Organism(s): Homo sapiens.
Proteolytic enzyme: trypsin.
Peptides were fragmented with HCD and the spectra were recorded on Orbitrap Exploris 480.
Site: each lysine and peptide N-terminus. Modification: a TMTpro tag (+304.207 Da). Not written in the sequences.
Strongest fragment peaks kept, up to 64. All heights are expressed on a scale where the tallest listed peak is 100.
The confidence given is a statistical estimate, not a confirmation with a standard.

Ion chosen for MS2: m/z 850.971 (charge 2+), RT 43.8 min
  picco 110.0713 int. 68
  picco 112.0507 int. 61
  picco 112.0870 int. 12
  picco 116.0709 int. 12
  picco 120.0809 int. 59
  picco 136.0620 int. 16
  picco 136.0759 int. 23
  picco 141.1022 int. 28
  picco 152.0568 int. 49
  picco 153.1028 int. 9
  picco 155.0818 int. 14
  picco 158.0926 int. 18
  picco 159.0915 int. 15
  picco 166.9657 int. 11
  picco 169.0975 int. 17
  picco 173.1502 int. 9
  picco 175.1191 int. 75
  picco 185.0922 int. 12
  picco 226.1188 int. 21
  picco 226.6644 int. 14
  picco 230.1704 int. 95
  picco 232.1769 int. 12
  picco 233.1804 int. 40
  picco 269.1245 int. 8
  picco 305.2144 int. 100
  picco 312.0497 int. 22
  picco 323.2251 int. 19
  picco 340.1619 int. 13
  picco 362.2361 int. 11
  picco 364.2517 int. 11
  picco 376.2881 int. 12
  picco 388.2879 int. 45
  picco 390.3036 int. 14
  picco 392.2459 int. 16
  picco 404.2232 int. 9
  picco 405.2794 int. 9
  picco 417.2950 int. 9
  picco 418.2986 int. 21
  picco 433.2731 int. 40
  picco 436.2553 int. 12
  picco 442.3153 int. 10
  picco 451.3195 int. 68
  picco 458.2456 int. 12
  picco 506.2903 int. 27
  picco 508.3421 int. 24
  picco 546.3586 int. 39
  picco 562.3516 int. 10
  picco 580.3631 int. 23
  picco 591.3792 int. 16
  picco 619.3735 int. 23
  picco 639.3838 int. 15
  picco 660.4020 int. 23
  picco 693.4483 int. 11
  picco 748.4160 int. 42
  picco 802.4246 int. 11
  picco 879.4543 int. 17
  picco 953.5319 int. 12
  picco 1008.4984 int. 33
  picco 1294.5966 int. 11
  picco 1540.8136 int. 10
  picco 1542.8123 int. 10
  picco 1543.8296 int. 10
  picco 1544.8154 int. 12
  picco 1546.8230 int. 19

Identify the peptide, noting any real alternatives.
SNLEMEIEK, probability 99%

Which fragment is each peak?
451.32 y1, 580.36 y2, 693.45 y3, 953.53 y5, 392.25 b1, 506.29 b2, 619.37 b3, 748.42 b4, 879.45 b5, 1008.50 b6, 562.35 y2-H2O, 364.25 a1, 591.38 a3, 305.21 cleaved tag

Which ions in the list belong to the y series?
y1, y2, y3 and y5.

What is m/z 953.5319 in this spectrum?
Identity of m/z 953.5319: y5 - the last 5 residues (MEIEK), charge 1+.

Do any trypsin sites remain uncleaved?
Missed sites: 0.